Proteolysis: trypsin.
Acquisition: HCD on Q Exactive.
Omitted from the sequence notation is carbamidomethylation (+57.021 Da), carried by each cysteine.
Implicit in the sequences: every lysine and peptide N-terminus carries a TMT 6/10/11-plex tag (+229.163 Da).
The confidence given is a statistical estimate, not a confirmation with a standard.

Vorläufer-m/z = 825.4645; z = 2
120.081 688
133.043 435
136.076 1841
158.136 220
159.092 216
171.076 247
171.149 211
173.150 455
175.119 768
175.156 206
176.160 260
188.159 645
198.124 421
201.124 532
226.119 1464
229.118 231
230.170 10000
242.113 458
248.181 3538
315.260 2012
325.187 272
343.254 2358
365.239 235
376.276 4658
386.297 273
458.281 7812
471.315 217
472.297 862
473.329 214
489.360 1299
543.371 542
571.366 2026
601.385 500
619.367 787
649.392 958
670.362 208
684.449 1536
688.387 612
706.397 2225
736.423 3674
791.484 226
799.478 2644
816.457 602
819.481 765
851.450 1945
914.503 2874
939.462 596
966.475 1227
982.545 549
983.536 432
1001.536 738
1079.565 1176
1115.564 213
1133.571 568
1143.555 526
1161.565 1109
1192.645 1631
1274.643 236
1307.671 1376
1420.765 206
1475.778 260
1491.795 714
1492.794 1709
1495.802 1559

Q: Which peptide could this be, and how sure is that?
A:
1. IDLLDDSCIK | 99%

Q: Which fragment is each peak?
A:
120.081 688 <?>
133.043 435 <imm(C(cam))>
136.076 1841 <?>
158.136 220 <?>
159.092 216 <?>
171.076 247 <?>
171.149 211 <?>
173.150 455 <?>
175.119 768 <?>
175.156 206 <?>
176.160 260 <?>
188.159 645 <?>
198.124 421 <?>
201.124 532 <internal DL-CO>
226.119 1464 <?>
229.118 231 <internal DL>
230.170 10000 <tag ion>
242.113 458 <?>
248.181 3538 <?>
315.260 2012 <a1+>
325.187 272 <?>
343.254 2358 <b1+>
365.239 235 <?>
376.276 4658 <y1+>
386.297 273 <?>
458.281 7812 <b2+>
471.315 217 <?>
472.297 862 <?>
473.329 214 <?>
489.360 1299 <y2+>
543.371 542 <a3+>
571.366 2026 <b3+>
601.385 500 <?>
619.367 787 <?>
649.392 958 <y3+>
670.362 208 <?>
684.449 1536 <b4+>
688.387 612 <?>
706.397 2225 <?>
736.423 3674 <y4+>
791.484 226 <?>
799.478 2644 <b5+>
816.457 602 <precursor-H2O++>
819.481 765 <?>
851.450 1945 <y5+>
914.503 2874 <b6+>
939.462 596 <?>
966.475 1227 <y6+>
982.545 549 <?>
983.536 432 <?>
1001.536 738 <b7+>
1079.565 1176 <y7+>
1115.564 213 <?>
1133.571 568 <a8+>
1143.555 526 <b8-H2O+>
1161.565 1109 <b8+>
1192.645 1631 <y8+>
1274.643 236 <b9+>
1307.671 1376 <y9+>
1420.765 206 <?>
1475.778 260 <?>
1491.795 714 <?>
1492.794 1709 <?>
1495.802 1559 <?>

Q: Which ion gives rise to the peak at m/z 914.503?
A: The ion at m/z 914.503 is b6+, corresponding to the first 6 residues (IDLLDD), charge 1+.